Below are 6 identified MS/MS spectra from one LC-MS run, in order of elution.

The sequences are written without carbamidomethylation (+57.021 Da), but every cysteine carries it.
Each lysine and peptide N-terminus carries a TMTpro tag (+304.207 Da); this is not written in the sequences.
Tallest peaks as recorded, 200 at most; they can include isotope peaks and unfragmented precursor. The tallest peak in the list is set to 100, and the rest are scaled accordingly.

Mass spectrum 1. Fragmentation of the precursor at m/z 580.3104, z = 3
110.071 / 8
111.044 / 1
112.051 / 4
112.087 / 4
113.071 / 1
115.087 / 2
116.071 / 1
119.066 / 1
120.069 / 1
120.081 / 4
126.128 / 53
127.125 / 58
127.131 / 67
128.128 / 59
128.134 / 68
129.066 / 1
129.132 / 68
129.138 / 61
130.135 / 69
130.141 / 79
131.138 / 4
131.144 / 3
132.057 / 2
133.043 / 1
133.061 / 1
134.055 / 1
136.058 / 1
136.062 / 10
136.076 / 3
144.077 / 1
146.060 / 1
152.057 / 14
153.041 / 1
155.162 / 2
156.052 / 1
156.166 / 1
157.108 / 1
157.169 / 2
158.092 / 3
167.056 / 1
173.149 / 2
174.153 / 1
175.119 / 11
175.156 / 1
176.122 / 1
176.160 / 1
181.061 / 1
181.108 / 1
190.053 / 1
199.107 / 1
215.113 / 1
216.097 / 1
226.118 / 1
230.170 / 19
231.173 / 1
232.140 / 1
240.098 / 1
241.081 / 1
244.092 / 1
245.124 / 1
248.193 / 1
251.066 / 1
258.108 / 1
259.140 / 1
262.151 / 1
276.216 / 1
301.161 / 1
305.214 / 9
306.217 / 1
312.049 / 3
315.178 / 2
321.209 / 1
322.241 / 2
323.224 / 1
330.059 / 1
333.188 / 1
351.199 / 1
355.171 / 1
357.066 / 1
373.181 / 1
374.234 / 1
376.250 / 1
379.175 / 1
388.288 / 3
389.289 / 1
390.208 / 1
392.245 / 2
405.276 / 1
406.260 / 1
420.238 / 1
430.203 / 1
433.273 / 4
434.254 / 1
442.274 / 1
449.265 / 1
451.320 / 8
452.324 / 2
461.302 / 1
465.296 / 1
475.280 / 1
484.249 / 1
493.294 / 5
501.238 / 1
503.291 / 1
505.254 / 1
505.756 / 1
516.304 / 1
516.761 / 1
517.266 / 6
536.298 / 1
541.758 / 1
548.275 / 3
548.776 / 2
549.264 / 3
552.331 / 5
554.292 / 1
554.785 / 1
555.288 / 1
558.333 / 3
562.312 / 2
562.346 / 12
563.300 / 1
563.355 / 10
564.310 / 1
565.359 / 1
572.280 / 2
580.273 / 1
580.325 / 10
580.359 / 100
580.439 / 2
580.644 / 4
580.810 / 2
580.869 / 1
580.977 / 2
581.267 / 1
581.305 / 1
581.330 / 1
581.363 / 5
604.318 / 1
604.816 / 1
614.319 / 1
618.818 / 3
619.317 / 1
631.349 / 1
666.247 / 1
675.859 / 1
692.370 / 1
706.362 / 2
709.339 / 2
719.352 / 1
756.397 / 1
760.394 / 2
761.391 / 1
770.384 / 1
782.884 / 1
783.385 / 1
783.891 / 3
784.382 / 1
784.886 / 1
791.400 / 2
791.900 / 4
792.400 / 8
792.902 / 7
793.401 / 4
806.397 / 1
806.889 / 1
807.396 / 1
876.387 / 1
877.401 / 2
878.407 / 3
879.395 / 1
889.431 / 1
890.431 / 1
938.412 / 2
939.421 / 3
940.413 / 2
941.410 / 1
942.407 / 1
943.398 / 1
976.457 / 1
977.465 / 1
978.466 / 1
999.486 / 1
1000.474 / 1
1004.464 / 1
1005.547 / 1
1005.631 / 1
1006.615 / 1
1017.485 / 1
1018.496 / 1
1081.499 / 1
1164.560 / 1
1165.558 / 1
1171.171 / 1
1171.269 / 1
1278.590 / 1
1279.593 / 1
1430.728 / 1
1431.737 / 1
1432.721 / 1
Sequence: RNFQEEQINTR 99%
Order not shown by the fragments: N9-T10
Peak identities:
175.12 → y1
390.21 → y3
503.29 → y4
631.35 → y5
760.39 → y6
889.43 → y7
1017.49 → y8
1164.56 → y9
1278.59 → y10
554.79 → b6²⁺
618.82 → b7²⁺
157.11 → y1-H2O
158.09 → y1-NH3
259.14 → y2-NH3
373.18 → y3-NH3
614.32 → y5-NH3
999.49 → y8-H2O
1000.47 → y8-NH3
558.33 → b2-NH3
112.09 → imm. R-NH3
120.08 → imm. F
305.21 → whole tag
126.13 → reporter ion
127.13 → reporter ion
127.13 → reporter ion
128.13 → reporter ion
128.13 → reporter ion
129.13 → reporter ion
129.14 → reporter ion
130.14 → reporter ion
130.14 → reporter ion
131.14 → reporter ion
131.14 → reporter ion
176.12 → y1 iso1
306.22 → whole tag iso1
555.29 → b6²⁺ iso1
619.32 → b7²⁺ iso1
761.39 → y6 iso1
890.43 → y7 iso1
1018.50 → y8 iso1
1165.56 → y9 iso1
1279.59 → y10 iso1

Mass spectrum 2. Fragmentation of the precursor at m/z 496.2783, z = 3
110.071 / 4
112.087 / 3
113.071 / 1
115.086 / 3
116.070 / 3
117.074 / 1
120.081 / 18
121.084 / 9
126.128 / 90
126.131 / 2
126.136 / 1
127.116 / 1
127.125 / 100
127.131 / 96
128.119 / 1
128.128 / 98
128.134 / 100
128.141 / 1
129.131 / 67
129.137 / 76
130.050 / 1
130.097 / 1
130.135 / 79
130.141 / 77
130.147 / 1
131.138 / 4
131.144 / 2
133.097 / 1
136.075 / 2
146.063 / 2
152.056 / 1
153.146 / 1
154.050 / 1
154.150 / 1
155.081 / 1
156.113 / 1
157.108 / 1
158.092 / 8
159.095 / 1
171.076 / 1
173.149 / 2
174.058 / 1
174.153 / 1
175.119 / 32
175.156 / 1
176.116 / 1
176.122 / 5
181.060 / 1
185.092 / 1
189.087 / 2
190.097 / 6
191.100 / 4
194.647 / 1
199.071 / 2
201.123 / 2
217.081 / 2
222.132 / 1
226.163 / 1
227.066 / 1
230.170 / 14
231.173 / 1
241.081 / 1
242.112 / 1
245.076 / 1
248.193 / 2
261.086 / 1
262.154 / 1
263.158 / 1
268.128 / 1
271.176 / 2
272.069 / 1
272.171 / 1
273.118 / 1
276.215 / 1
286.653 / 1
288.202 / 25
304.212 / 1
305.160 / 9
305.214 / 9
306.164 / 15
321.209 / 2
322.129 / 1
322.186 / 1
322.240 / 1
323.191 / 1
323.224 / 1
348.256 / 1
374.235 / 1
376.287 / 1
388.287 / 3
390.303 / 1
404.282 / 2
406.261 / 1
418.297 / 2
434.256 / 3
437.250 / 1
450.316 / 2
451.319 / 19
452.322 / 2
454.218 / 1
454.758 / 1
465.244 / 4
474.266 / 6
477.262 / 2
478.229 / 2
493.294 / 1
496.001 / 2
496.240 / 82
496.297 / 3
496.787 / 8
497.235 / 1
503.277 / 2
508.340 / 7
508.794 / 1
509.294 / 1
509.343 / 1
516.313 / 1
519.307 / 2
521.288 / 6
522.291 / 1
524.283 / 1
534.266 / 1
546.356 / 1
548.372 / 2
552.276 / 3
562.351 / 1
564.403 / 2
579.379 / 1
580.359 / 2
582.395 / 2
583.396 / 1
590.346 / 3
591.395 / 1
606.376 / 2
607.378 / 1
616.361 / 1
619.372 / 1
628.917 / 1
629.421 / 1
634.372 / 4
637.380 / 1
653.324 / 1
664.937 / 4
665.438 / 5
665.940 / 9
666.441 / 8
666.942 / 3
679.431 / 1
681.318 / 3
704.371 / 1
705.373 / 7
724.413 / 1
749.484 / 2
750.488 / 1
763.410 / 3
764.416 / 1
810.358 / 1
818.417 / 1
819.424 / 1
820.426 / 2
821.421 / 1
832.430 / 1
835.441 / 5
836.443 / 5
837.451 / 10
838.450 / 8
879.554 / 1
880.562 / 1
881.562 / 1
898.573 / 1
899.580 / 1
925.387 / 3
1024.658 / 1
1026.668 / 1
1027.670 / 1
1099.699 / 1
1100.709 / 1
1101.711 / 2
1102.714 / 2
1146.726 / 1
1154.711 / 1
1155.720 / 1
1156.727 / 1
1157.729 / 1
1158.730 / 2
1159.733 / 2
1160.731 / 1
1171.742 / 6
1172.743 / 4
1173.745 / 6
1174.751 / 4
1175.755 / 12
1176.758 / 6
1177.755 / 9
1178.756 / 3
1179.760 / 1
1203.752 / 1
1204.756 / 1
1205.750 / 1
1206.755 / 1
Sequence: ESLESEGK 90%
Order not shown by the fragments: none
Peak identities:
451.32 → y1
226.16 → y1²⁺
508.34 → y2
637.38 → y3
724.41 → y4
434.26 → b1
521.29 → b2
634.37 → b3
763.41 → b4
619.37 → y3-H2O
835.44 → y5-H2O
503.28 → b2-H2O
616.36 → b3-H2O
832.43 → b5-H2O
406.26 → a1
493.29 → a2
606.38 → a3
305.21 → whole tag
126.13 → reporter ion
126.13 → reporter ion
126.14 → reporter ion
127.13 → reporter ion
127.13 → reporter ion
128.13 → reporter ion
128.13 → reporter ion
128.14 → reporter ion
129.13 → reporter ion
129.14 → reporter ion
130.14 → reporter ion
130.14 → reporter ion
130.15 → reporter ion
131.14 → reporter ion
131.14 → reporter ion
452.32 → y1 iso1
509.34 → y2 iso1
522.29 → b2 iso1
607.38 → a3 iso1
764.42 → b4 iso1
836.44 → y5-H2O iso1

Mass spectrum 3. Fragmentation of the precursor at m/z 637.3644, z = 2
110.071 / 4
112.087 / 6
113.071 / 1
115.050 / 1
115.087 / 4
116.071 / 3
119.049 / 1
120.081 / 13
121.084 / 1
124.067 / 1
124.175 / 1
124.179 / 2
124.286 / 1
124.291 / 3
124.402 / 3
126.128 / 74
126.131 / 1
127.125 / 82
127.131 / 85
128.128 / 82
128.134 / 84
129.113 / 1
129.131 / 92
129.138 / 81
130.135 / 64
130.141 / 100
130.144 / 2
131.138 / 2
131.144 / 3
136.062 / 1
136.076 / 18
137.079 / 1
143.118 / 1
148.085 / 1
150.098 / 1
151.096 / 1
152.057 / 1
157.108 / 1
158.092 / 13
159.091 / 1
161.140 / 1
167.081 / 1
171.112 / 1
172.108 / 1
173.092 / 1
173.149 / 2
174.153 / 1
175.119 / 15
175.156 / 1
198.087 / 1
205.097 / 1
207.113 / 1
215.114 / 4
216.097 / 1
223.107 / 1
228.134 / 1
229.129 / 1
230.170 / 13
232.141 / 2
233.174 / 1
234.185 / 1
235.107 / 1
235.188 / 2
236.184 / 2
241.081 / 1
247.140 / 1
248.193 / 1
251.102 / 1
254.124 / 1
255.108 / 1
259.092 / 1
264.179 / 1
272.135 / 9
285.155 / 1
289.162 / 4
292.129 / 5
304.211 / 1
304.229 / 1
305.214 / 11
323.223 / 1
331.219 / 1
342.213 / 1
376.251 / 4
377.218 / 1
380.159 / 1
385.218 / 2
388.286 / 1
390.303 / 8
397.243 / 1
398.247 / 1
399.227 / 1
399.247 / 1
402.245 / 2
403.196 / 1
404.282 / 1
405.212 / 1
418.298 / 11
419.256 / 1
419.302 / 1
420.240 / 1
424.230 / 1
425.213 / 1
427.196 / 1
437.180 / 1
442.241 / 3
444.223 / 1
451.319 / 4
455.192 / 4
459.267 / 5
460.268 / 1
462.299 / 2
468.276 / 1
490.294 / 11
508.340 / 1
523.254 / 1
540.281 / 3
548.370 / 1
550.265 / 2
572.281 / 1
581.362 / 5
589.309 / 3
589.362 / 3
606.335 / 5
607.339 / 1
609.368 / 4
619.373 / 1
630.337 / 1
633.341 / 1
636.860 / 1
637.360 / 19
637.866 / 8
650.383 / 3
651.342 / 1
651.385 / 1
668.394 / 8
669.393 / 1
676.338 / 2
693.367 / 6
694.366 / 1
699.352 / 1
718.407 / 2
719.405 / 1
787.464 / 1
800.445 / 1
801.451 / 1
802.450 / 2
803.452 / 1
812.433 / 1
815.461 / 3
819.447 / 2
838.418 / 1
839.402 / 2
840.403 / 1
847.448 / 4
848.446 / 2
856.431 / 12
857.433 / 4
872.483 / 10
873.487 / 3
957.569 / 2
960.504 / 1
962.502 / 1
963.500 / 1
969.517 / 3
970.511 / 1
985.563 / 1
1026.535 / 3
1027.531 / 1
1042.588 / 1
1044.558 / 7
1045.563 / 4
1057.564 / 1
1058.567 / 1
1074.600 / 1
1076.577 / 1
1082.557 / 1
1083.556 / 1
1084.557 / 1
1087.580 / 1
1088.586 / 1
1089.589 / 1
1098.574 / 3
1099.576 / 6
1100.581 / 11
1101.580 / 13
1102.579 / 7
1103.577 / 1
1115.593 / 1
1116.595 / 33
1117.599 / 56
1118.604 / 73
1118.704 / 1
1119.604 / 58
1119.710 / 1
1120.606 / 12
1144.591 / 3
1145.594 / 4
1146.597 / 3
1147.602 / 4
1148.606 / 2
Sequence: IYSFGLGGR 99%
Order not shown by the fragments: none
Peak identities:
175.12 → y1
232.14 → y2
289.16 → y3
402.25 → y4
459.27 → y5
606.34 → y6
693.37 → y7
856.43 → y8
418.30 → b1
581.36 → b2
668.39 → b3
815.46 → b4
872.48 → b5
985.56 → b6
1042.59 → b7
157.11 → y1-H2O
158.09 → y1-NH3
215.11 → y2-NH3
272.14 → y3-NH3
385.22 → y4-NH3
442.24 → y5-NH3
589.31 → y6-NH3
676.34 → y7-NH3
838.42 → y8-H2O
839.40 → y8-NH3
650.38 → b3-H2O
390.30 → a1
787.46 → a4
957.57 → a6
637.36 → precursor²⁺
228.13 → GLG internal
285.16 → GLGG internal
292.13 → SFG internal
405.21 → SFGL internal
455.19 → YSFG internal
112.09 → imm. R-NH3
120.08 → imm. F
129.11 → imm. R
136.08 → imm. Y
305.21 → whole tag
126.13 → reporter ion
126.13 → reporter ion
127.13 → reporter ion
127.13 → reporter ion
128.13 → reporter ion
128.13 → reporter ion
129.13 → reporter ion
129.14 → reporter ion
130.14 → reporter ion
130.14 → reporter ion
130.14 → reporter ion
131.14 → reporter ion
131.14 → reporter ion
121.08 → imm. F iso1
137.08 → imm. Y iso1
419.30 → b1 iso1
460.27 → y5 iso1
607.34 → y6 iso1
637.87 → precursor²⁺ iso1
651.39 → b3-H2O iso1
669.39 → b3 iso1
694.37 → y7 iso1
840.40 → y8-NH3 iso1
857.43 → y8 iso1
873.49 → b5 iso1

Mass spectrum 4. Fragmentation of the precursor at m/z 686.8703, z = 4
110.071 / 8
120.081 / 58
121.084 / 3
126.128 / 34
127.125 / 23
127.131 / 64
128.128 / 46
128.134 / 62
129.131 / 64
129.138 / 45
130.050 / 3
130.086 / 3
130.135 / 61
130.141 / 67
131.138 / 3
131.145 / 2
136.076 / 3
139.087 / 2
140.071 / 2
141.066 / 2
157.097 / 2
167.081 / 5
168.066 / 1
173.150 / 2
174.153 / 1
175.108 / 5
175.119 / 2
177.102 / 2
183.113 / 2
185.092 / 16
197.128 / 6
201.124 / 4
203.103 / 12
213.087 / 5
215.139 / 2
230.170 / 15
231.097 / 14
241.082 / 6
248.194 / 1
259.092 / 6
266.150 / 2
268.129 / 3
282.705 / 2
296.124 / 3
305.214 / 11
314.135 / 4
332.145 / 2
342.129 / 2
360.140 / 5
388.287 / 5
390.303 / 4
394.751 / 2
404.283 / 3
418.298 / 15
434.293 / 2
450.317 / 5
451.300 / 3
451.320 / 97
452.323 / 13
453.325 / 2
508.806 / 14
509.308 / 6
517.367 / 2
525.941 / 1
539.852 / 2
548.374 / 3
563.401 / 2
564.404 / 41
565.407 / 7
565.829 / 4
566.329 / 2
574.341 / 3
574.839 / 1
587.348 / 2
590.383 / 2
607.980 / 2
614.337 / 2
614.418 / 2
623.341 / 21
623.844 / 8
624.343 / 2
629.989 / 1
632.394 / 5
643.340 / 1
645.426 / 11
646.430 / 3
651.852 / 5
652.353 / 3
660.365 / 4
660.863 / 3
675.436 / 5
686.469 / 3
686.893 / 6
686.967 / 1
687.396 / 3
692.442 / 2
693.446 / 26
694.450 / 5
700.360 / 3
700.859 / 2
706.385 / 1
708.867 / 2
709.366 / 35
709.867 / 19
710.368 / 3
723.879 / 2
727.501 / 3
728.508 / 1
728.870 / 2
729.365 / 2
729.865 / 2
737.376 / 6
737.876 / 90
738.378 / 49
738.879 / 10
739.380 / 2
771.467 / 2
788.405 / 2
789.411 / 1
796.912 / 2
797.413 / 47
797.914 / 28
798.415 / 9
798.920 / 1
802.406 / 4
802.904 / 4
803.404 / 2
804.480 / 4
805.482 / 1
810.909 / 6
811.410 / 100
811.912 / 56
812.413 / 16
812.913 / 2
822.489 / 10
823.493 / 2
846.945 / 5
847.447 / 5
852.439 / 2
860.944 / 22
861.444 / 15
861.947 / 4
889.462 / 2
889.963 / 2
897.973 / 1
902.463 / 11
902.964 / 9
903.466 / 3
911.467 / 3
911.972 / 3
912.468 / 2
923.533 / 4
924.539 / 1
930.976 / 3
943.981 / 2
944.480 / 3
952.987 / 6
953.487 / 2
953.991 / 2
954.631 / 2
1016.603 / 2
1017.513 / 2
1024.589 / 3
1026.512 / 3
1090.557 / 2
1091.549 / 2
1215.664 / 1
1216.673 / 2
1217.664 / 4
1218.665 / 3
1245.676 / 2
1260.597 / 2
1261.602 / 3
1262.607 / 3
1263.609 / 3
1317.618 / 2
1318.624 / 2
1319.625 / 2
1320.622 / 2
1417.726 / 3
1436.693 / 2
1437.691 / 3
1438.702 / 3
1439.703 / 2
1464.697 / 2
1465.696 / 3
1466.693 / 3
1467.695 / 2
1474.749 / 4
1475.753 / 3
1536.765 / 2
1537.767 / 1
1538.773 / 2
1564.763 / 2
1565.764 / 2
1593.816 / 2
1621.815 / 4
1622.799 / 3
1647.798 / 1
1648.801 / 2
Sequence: IVDRIDNDGDGFVTTEELK 99%
Order not shown by the fragments: I5-D6
Peak identities:
451.32 → y1
564.40 → y2
282.71 → y2²⁺
693.45 → y3
822.49 → y4
923.53 → y5
1024.59 → y6
418.30 → b1
517.37 → b2
632.39 → b3
394.75 → b4²⁺
1016.60 → b6
508.81 → b6²⁺
565.83 → b7²⁺
1245.68 → b8
623.34 → b8²⁺
651.85 → b9²⁺
1417.73 → b10
709.37 → b10²⁺
1474.75 → b11
737.88 → b11²⁺
1621.82 → b12
811.41 → b12²⁺
860.94 → b13²⁺
911.47 → b14²⁺
1026.51 → b16²⁺
434.29 → y1-NH3
675.44 → y3-H2O
804.48 → y4-H2O
771.47 → b4-NH3
614.34 → b8-H2O²⁺
643.34 → b9-NH3²⁺
700.36 → b10-H2O²⁺
728.87 → b11-H2O²⁺
802.41 → b12-H2O²⁺
852.44 → b13-NH3²⁺
902.46 → b14-H2O²⁺
952.99 → b15-H2O²⁺
1017.51 → b16-H2O²⁺
390.30 → a1
1593.82 → a12
175.11 → TT-CO internal
183.11 → VT-H2O internal
185.09 → TT-H2O internal
201.12 → VT internal
203.10 → TT internal
213.09 → TE-H2O internal
231.10 → TE internal
241.08 → EE-H2O internal
259.09 → EE internal
314.14 → TTE-H2O internal
332.15 → TTE internal
342.13 → TEE-H2O internal
360.14 → TEE internal
120.08 → imm. F
305.21 → whole tag
126.13 → reporter ion
127.13 → reporter ion
127.13 → reporter ion
128.13 → reporter ion
128.13 → reporter ion
129.13 → reporter ion
129.14 → reporter ion
130.14 → reporter ion
130.14 → reporter ion
131.14 → reporter ion
131.15 → reporter ion
121.08 → imm. F iso1
452.32 → y1 iso1
453.33 → y1 iso2
509.31 → b6²⁺ iso1
565.41 → y2 iso1
566.33 → b7²⁺ iso1
623.84 → b8²⁺ iso1
624.34 → b8²⁺ iso2
652.35 → b9²⁺ iso1
694.45 → y3 iso1
700.86 → b10-H2O²⁺ iso1
709.87 → b10²⁺ iso1
710.37 → b10²⁺ iso2
729.37 → b11-H2O²⁺ iso1
729.87 → b11-H2O²⁺ iso2
738.38 → b11²⁺ iso1
738.88 → b11²⁺ iso2
739.38 → b11²⁺ iso3
802.90 → b12-H2O²⁺ iso1
803.40 → b12-H2O²⁺ iso2
805.48 → y4-H2O iso1
811.91 → b12²⁺ iso1
812.41 → b12²⁺ iso2
812.91 → b12²⁺ iso3
823.49 → y4 iso1
861.44 → b13²⁺ iso1
861.95 → b13²⁺ iso2
902.96 → b14-H2O²⁺ iso1
903.47 → b14-H2O²⁺ iso2
911.97 → b14²⁺ iso1
912.47 → b14²⁺ iso2
924.54 → y5 iso1
953.49 → b15-H2O²⁺ iso1
953.99 → b15-H2O²⁺ iso2
1475.75 → b11 iso1

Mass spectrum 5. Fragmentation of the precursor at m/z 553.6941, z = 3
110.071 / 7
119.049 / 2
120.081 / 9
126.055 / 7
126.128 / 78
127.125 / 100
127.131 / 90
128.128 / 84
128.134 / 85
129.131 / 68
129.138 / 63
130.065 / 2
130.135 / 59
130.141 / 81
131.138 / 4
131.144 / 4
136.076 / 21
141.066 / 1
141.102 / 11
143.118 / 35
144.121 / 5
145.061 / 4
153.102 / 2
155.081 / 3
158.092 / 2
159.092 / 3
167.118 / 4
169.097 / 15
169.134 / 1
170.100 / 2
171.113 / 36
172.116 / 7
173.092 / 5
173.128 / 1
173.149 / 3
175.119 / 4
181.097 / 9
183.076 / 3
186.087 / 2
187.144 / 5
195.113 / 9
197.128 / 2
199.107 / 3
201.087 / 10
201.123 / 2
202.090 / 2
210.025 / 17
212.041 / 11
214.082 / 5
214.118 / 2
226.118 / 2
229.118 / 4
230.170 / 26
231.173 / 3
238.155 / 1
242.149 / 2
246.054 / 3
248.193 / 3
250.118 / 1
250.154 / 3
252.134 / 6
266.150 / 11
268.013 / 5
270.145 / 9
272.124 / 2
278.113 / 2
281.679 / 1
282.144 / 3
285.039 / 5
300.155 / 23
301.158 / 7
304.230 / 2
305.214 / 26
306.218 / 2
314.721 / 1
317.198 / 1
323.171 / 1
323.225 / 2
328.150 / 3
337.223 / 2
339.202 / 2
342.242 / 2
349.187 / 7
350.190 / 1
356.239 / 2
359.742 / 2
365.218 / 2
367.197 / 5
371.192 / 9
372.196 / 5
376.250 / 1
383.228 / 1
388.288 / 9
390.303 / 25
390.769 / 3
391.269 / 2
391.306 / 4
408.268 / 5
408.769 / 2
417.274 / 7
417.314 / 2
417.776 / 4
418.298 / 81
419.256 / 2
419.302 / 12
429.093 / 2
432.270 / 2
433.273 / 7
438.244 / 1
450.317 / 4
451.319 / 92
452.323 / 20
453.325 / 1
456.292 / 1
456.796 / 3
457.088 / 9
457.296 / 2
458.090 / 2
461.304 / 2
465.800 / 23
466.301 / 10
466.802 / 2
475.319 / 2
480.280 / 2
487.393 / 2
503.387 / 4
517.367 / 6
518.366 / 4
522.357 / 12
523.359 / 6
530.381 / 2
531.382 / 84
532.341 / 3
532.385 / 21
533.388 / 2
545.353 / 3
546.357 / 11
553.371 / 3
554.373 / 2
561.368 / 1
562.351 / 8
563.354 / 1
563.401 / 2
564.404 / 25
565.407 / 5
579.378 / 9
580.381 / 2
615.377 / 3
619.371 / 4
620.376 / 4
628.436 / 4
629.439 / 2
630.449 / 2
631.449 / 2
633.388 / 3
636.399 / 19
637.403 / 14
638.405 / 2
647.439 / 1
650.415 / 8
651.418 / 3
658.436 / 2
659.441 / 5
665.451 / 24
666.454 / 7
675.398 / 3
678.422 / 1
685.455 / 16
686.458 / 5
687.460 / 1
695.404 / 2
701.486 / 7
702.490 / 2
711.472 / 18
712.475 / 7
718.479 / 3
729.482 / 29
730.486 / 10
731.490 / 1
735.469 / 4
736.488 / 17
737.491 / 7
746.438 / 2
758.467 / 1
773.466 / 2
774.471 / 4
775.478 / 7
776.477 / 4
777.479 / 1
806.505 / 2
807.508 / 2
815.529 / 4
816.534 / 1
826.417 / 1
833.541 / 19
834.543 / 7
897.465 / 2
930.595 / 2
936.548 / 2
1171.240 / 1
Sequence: ILPTPPATLK 99%
Order not shown by the fragments: none
Peak identities:
451.32 → y1
564.40 → y2
665.45 → y3
736.49 → y4
833.54 → y5
417.27 → y5²⁺
930.60 → y6
465.80 → y6²⁺
418.30 → b1
531.38 → b2
628.44 → b3
729.48 → b4
647.44 → y3-H2O
718.48 → y4-H2O
359.74 → y4-H2O²⁺
815.53 → y5-H2O
408.27 → y5-H2O²⁺
456.80 → y6-H2O²⁺
711.47 → b4-H2O
390.30 → a1
503.39 → a2
701.49 → a4
141.10 → PA-CO internal
155.08 → AT-H2O internal
167.12 → PP-CO internal
169.10 → PA internal
171.11 → PT-CO internal
173.09 → AT internal
181.10 → PT-H2O internal
195.11 → PP internal
199.11 → PT internal
252.13 → PAT-H2O internal
266.15 → PPA internal
270.15 → PAT internal
367.20 → TPPA internal
383.23 → PATL internal
480.28 → PPATL internal
305.21 → whole tag
126.13 → reporter ion
127.13 → reporter ion
127.13 → reporter ion
128.13 → reporter ion
128.13 → reporter ion
129.13 → reporter ion
129.14 → reporter ion
130.14 → reporter ion
130.14 → reporter ion
131.14 → reporter ion
131.14 → reporter ion
170.10 → PA internal iso1
172.12 → PT-CO internal iso1
306.22 → whole tag iso1
391.31 → a1 iso1
408.77 → y5-H2O²⁺ iso1
417.78 → y5²⁺ iso1
419.30 → b1 iso1
452.32 → y1 iso1
453.33 → y1 iso2
457.30 → y6-H2O²⁺ iso1
466.30 → y6²⁺ iso1
466.80 → y6²⁺ iso2
532.39 → b2 iso1
533.39 → b2 iso2
565.41 → y2 iso1
629.44 → b3 iso1
666.45 → y3 iso1
702.49 → a4 iso1
712.48 → b4-H2O iso1
730.49 → b4 iso1
731.49 → b4 iso2
737.49 → y4 iso1
816.53 → y5-H2O iso1
834.54 → y5 iso1

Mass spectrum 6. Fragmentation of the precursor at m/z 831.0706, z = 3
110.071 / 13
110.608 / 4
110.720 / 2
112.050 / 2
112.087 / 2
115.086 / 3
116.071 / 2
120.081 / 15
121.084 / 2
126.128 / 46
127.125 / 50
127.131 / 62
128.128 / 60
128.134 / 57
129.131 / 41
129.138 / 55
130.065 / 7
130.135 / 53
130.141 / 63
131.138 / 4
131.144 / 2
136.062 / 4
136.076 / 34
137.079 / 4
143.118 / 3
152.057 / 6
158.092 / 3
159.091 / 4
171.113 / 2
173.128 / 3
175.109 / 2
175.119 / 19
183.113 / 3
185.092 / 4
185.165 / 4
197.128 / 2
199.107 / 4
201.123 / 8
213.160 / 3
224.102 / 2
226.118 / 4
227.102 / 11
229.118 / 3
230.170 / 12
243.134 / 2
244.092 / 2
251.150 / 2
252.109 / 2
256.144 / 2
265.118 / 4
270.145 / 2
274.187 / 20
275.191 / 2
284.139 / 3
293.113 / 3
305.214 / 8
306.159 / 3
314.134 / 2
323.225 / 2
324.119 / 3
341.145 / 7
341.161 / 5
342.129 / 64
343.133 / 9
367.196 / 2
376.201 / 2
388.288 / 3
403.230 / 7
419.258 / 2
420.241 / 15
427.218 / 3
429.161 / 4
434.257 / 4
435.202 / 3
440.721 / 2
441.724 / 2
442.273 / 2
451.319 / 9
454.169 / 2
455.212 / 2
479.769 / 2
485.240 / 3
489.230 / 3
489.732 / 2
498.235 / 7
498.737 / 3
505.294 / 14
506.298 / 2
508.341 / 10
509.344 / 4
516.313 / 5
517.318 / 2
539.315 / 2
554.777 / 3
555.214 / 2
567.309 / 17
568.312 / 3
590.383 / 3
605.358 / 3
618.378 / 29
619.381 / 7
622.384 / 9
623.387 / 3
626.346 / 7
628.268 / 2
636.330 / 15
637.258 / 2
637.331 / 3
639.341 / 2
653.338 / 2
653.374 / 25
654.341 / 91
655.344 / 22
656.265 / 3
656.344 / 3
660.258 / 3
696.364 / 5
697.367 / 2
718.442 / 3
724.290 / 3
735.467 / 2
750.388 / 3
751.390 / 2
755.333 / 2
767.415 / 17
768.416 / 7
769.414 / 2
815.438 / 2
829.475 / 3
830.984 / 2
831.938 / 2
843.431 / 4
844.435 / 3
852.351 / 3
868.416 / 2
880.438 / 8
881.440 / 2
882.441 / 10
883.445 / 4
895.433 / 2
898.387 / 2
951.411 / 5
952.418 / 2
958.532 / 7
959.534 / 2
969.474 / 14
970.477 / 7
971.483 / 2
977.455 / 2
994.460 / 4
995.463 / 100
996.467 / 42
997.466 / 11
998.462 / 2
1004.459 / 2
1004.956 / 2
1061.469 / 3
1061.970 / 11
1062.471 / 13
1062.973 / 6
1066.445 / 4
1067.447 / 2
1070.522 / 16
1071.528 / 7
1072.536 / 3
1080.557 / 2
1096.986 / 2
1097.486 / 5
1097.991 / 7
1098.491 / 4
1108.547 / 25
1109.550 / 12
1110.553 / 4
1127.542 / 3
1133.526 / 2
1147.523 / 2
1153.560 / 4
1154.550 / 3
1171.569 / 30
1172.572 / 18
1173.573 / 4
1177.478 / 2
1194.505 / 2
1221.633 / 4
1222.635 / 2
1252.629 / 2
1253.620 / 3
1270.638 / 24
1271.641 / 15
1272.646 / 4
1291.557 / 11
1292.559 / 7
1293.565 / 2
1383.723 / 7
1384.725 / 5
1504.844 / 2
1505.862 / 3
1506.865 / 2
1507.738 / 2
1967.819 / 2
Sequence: EALPWGLEPQDVQSSDEMR 90%
Order not shown by the fragments: P4-G6, L7-E8, S15-D16
Peak identities:
175.12 → y1
306.16 → y2
435.20 → y3
637.26 → y5
724.29 → y6
852.35 → y7
951.41 → y8
1066.45 → y9
1194.51 → y10
1291.56 → y11
434.26 → b1
505.29 → b2
618.38 → b3
958.53 → b6
158.09 → y1-NH3
1177.48 → y10-NH3
590.38 → a3
112.09 → imm. R-NH3
159.09 → imm. W
305.21 → whole tag
126.13 → reporter ion
127.13 → reporter ion
127.13 → reporter ion
128.13 → reporter ion
128.13 → reporter ion
129.13 → reporter ion
129.14 → reporter ion
130.14 → reporter ion
130.14 → reporter ion
131.14 → reporter ion
131.14 → reporter ion
506.30 → b2 iso1
619.38 → b3 iso1
952.42 → y8 iso1
959.53 → b6 iso1
1067.45 → y9 iso1
1292.56 → y11 iso1
1293.57 → y11 iso2
Probable second peptide in the scan: NGYGFVEFEDSRDADDAVYELNGK, 4+, precursor 830.41. Ions: y1 451.32, y2 508.34, y3 622.38, b3 639.34, b4 696.36, y4 735.47, b5 843.43

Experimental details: Sample: Homo sapiens. Cardiomyocytes were lysed in SDS, reduced, alkylated, digested with trypsin, labelled with TMTpro, pooled and split into 20 high-pH fractions. FFPE heart tissue was digested label-free. Both were run on nanoLC C18 with Orbitrap Exploris 480 DDA. Protease for the digest: trypsin. Acquisition details: instrument Orbitrap Exploris 480, fragmentation HCD.